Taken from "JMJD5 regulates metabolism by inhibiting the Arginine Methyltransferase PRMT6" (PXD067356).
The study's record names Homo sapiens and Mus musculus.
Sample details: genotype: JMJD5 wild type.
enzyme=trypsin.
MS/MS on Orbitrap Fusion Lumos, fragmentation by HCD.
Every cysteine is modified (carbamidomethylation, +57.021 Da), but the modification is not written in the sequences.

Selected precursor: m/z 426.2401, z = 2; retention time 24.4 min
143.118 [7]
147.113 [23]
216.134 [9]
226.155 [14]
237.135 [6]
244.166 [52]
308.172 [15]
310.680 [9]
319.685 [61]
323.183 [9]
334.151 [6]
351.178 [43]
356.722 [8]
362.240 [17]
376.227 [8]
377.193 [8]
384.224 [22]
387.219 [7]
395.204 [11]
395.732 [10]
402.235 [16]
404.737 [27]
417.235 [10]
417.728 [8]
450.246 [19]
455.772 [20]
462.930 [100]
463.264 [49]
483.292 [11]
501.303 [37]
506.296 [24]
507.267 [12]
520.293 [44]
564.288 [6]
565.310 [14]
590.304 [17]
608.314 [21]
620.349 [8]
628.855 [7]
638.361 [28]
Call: [Carbamyl]-GLHVGTPK
Certainty: probable, 90%
Modifications: carbamylation on the N-terminus
Formula: C37H62N12O11
Monoisotopic mass: 850.4661 Da
Backbone bonds with an ion: 7 of 7
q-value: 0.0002
Peak assignments: 147.113 y1 | 244.166 y2 | 402.235 y4 | 501.303 y5 | 638.361 y6 | 319.685 y6²⁺ | 376.227 y7²⁺ | 351.178 b3 | 450.246 b4 | 507.267 b5 | 608.314 b6 | 226.155 y2-H2O | 384.224 y4-H2O | 483.292 y5-H2O | 620.349 y6-H2O | 310.680 y6-H2O²⁺ | 590.304 b6-H2O | 323.183 a3 | 417.235 precursor-H2O²⁺ | 417.728 precursor-NH3²⁺ | 237.135 int. HV | 395.204 int. HVGT